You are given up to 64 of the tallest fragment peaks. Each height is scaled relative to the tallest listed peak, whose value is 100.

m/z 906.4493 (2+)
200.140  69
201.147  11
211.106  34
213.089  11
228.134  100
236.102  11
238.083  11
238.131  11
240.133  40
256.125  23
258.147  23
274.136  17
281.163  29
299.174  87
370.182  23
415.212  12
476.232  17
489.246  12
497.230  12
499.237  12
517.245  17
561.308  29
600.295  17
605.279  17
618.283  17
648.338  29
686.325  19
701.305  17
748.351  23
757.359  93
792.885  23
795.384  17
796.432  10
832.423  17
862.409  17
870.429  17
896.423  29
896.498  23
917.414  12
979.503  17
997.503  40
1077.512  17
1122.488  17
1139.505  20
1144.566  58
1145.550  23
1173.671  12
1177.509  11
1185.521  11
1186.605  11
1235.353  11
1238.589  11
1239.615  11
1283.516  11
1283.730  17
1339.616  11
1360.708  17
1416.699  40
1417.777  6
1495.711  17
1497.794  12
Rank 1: NLAPGSQFTTFSWVEK [fairly high, 90%]
Theoretical neutral mass: 1810.8890 Da | Backbone bonds with an ion: 7 of 15 | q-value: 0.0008 | Residues whose order the peaks leave open: N1-L2, G5-Q7, T9-F11, W13-K16
Marked peaks:
m/z 561.308: y4
m/z 648.338: y5 +S
m/z 997.503: y8 +TTF
m/z 1144.566: y9 +F
m/z 1416.699: y12 +GSQ
m/z 757.359: y13²⁺ +P
m/z 792.885: y14²⁺ +A
m/z 228.134: b2 +NL
m/z 299.174: b3 +A
m/z 258.147: y2-H2O
m/z 979.503: y8-H2O
m/z 1495.711: y13-H2O
m/z 748.351: y13-H2O²⁺
m/z 211.106: b2-NH3
m/z 281.163: b3-H2O
m/z 200.140: a2
m/z 517.245: int. PGSQF

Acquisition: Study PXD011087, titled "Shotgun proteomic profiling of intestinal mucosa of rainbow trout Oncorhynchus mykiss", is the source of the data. Organism(s): Oncorhynchus mykiss. Experimental condition: material: posterior intestinal mucosa; treatment: mock exposure (sterile tryptic soya broth); time: 3 days post exposure; extract: FASP tryptic digest. Peptides were generated by digestion with trypsin. Measurements were performed with TripleTOF 5600 as the instrument.